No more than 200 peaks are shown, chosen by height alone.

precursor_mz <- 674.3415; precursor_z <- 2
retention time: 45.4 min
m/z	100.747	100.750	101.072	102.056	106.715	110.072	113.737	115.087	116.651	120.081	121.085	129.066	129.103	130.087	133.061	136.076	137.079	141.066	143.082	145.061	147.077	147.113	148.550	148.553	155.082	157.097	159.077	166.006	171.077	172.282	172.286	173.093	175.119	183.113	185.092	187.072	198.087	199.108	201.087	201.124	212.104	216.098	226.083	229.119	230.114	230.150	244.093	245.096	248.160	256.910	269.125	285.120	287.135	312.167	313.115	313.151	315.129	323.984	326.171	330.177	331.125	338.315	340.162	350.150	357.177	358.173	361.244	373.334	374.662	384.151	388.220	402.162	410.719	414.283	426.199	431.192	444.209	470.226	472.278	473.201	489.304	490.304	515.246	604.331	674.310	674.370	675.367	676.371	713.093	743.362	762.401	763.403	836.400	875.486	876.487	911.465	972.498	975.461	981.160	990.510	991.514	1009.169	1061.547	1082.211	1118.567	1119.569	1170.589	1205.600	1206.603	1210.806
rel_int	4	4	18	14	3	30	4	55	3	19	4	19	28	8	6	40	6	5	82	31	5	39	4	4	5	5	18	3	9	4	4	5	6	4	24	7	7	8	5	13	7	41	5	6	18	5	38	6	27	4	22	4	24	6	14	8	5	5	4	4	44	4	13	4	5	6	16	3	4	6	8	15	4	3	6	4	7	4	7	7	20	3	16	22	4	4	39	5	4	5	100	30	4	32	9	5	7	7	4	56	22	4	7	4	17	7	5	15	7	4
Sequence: AASGADLSADQLTK, 0.99
Formula: C55H94N16O23; Intensity explained: 69%; Bond coverage: 11 of 13; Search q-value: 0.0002; Measured neutral mass: 1346.668 Da; Order not shown by the fragments: S8-A9
Marked peaks:
| m/z | ion |
|---|---|
| 101.072 | immonium Q |
| 115.087 | a2 |
| 129.066 | internal-GA |
| 129.103 | y1-H2O |
| 130.087 | y1-NH3 |
| 141.066 | internal-AS-H2O |
| 143.082 | b2 |
| 145.061 | internal-SG |
| 147.113 | y1 |
| 159.077 | internal-AS |
| 183.113 | internal-LS-H2O |
| 187.072 | internal-AD |
| 198.087 | internal-ASG-H2O |
| 201.124 | internal-LS |
| 212.104 | b3-H2O |
| 216.098 | internal-ASG |
| 229.119 | internal-DL |
| 230.114 | b3 |
| 230.150 | y2-H2O |
| 244.093 | internal-DQ |
| 245.096 | internal-DQ isotope |
| 248.160 | y2 |
| 269.125 | b4-H2O |
| 287.135 | b4 |
| 315.129 | internal-ADQ |
| 330.177 | a5 |
| 331.125 | internal-SGAD |
| 340.162 | b5-H2O |
| 357.177 | internal-DQL |
| 358.173 | b5 |
| 361.244 | y3 |
| 402.162 | internal-SADQ |
| 472.278 | y4-NH3 |
| 473.201 | b6 |
| 489.304 | y4 |
| 490.304 | y4 isotope |
| 604.331 | y5 |
| 762.401 | y7 |
| 763.403 | y7 isotope |
| 875.486 | y8 |
| 876.487 | y8 isotope |
| 972.498 | y9-H2O |
| 990.510 | y9 |
| 991.514 | y9 isotope |
| 1061.547 | y10 |
| 1118.567 | y11 |
| 1119.569 | y11 isotope |
| 1205.600 | y12 |
| 1206.603 | y12 isotope |

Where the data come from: Protein cleavage by trypsin. Note that the instrument was Q Exactive.